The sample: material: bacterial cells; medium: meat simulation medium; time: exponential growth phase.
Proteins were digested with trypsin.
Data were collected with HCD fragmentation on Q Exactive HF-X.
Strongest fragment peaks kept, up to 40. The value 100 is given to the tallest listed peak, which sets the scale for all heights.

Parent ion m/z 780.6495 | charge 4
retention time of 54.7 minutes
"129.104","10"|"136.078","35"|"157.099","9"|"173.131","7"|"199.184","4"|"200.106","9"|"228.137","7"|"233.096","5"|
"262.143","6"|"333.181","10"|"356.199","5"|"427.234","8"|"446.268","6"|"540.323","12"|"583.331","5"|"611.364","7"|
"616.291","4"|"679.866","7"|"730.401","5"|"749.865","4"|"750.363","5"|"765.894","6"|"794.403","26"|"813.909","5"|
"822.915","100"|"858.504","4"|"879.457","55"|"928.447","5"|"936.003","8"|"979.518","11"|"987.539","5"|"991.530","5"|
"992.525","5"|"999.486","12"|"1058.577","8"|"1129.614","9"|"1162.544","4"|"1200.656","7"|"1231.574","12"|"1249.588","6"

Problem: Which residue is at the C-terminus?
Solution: It is lysine (K).

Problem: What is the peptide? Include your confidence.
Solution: GVAQALADSDAYSIIGGGDSAAAAEKFHLADK (firm, 99%)

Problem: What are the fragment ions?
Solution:
a2 129.104
Imm-Y 136.078
b2 157.099
int AQ 200.106
b3 228.137
y2 262.143
y3 333.181
b4 356.199
b5 427.234
y4 446.268
b6 540.323
y5 583.331
b7 611.364
y13++ 679.866
y6 730.401
y15++ 765.894
y16++ 794.403
y17-H2O++ 813.909
y17++ 822.915
y7 858.504
y18++ 879.457
b10 928.447
y19++ 936.003
y20++ 979.518
y8 987.539
b11 999.486
y9 1058.577
y10 1129.614
b12 1162.544
y11 1200.656
b13-H2O 1231.574
b13 1249.588

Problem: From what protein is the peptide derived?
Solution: Phosphoglycerate kinase (pgk, A0A1D2KJJ8, Brochothrix thermosphacta), residues 333 to 364.